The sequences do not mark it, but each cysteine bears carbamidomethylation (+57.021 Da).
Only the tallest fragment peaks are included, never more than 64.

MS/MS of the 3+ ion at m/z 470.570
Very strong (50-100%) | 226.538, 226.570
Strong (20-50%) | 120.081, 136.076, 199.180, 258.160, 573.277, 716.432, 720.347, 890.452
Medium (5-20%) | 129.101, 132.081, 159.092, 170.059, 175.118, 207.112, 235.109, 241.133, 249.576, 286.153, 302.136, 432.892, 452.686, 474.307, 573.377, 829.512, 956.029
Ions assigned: 175.118 y1, 573.277 y5, 720.347 y6, 890.452 y8, 286.153 b2, 235.109 y4-NH3^2, 258.160 a2, 120.081 immonium F, 136.076 immonium Y, 159.092 immonium W
Leading candidate: WVAYGLFSSHSR 90%
Modified residues: none
Chemical formula: C66H92N18O17
Monoisotopic mass: 1408.6888 Da
Matched intensity: 36%
Bond coverage: 5 of 11
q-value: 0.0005

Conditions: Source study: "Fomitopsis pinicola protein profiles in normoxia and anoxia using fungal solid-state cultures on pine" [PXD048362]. The sample derives from Fomitopsis pinicola. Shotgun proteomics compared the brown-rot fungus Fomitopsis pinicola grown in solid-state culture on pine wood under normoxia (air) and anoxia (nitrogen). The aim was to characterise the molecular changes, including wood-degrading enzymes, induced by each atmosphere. Digest: trypsin. MS/MS acquired on Orbitrap Exploris 480.